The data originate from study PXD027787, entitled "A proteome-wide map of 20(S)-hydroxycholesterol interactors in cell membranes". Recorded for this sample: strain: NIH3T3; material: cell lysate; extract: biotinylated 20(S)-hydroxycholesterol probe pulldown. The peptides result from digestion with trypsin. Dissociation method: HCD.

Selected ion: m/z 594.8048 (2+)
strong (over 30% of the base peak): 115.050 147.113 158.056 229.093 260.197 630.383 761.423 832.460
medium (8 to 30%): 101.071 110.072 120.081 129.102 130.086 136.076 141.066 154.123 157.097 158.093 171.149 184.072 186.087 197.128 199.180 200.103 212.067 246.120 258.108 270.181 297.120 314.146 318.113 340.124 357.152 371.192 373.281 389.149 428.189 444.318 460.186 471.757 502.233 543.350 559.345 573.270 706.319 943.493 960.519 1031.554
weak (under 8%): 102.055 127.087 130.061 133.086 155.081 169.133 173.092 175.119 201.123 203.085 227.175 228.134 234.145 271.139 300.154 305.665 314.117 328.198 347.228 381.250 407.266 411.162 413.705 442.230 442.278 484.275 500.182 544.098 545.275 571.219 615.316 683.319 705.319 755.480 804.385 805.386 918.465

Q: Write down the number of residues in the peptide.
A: A total of 11 residues.

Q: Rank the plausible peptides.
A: (carb)-NAQAMADALLK - probable, 85%

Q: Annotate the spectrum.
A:
m/z 147.113: y1
m/z 260.197: y2
m/z 373.281: y3
m/z 444.318: y4
m/z 559.345: y5
m/z 630.383: y6
m/z 761.423: y7
m/z 832.460: y8
m/z 960.519: y9
m/z 1031.554: y10
m/z 158.056: b1
m/z 229.093: b2
m/z 357.152: b3
m/z 428.189: b4
m/z 129.102: y1-H2O
m/z 130.086: y1-NH3
m/z 943.493: y9-NH3
m/z 471.757: y9-H2O++
m/z 212.067: b2-NH3
m/z 340.124: b3-NH3
m/z 411.162: b4-NH3
m/z 130.061: a1
m/z 199.180: LL-CO internal
m/z 200.103: AQ internal
m/z 203.085: AM internal
m/z 227.175: LL internal
m/z 258.108: ADA internal
m/z 271.139: AQA internal
m/z 300.154: DAL internal
m/z 318.113: MAD internal
m/z 371.192: ADAL internal
m/z 389.149: AMAD internal
m/z 101.071: Imm-Q

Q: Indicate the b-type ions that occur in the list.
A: b1, b2, b3 and b4.

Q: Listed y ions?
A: y1, y2, y3, y4, y5, y6, y7, y8, y9 and y10.

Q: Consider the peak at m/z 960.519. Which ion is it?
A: The ion observed at m/z 960.519 is y9. It represents the last 9 residues (QAMADALLK), charge 1+.

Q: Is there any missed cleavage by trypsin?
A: No site was missed.